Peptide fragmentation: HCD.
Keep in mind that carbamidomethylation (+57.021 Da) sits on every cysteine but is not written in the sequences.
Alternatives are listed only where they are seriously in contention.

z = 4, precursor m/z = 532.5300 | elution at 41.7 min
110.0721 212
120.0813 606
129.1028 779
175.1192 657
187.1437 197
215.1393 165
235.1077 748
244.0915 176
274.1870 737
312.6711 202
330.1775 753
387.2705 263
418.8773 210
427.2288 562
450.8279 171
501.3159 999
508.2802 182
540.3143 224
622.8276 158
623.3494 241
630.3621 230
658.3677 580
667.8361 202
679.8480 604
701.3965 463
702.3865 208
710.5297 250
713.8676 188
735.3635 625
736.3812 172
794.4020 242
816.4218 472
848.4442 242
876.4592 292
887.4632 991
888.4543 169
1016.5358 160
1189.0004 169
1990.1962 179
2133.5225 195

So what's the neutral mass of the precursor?
From (m/z − 1.00728) × 4 we get 2126.091 Da.

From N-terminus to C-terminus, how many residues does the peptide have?
Number of residues: 19.

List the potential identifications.
KSNPLTQDLDKADAENIVR (confidence 0.99)

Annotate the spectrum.
  175.1192 y1
  187.1437 internal-LT-CO
  215.1393 internal-LT
  244.0915 internal-QD
  274.1870 y2
  312.6711 b6-NH3(2+)
  330.1775 b3
  387.2705 y3
  427.2288 b4
  501.3159 y4
  508.2802 y9(2+)
  540.3143 b5
  623.3494 b6-H2O
  630.3621 y5
  679.8480 y12(2+)
  701.3965 y6
  713.8676 b13(2+)
  735.3635 y13-NH3(2+)
  794.4020 y14(2+)
  816.4218 y7
  887.4632 y8

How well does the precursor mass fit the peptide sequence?
We calculate m/z 532.5315, so the error is -2.8 ppm.